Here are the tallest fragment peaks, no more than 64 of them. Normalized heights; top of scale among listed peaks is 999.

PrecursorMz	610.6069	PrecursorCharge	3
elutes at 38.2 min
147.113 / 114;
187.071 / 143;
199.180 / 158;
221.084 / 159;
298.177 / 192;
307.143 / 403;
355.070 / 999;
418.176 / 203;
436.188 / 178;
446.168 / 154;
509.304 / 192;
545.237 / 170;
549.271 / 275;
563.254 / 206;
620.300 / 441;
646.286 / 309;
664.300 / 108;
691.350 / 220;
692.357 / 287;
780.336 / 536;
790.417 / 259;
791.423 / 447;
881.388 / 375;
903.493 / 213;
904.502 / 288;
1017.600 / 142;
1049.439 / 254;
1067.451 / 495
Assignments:
147.11 → y1 +K
307.14 → y2 +C(cam)
436.19 → y3 +E
549.27 → y4 +L
620.30 → y5 +A
780.34 → y6 +C(cam)
881.39 → y7 +T
1067.45 → y9 +GE
563.25 → b6
664.30 → b7 +T
418.18 → y3-H2O
1049.44 → y9-H2O
446.17 → b5-H2O
545.24 → b6-H2O
646.29 → b7-H2O
187.07 → internal GE
Ranking:
1. AGSM(ox)TVTVGETC(cam)ALEC(cam)K	99%
PTMs: oxidation on M4, carbamidomethylation on C12 and carbamidomethylation on C16
Molecular formula: C72H124N20O29S3
Calculated monoisotopic mass: 1828.8005 Da
Precursor error: -0.9 ppm
Matched intensity: 55%
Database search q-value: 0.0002
From protein: Titin (Ttn, A2ASS6)
Protein's organism: Mus musculus
Measured neutral mass: 1828.799 Da

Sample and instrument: Origin (species): Mus musculus. Tibialis anterior muscles pooled per group (3-6 mice), proteins extracted and trypsin digested, diGly (K-ε-GG) peptides enriched with the PTMScan Ubiquitin Remnant Motif kit, LC-MS/MS on Orbitrap Fusion Lumos. Conditions of this sample: material: tibialis anterior muscle (pooled); extract: diGly (K-ε-GG) ubiquitin remnant peptide enrichment. Peptides were produced with trypsin as the protease. Fragment spectra were generated by HCD and measured on Orbitrap Fusion Lumos.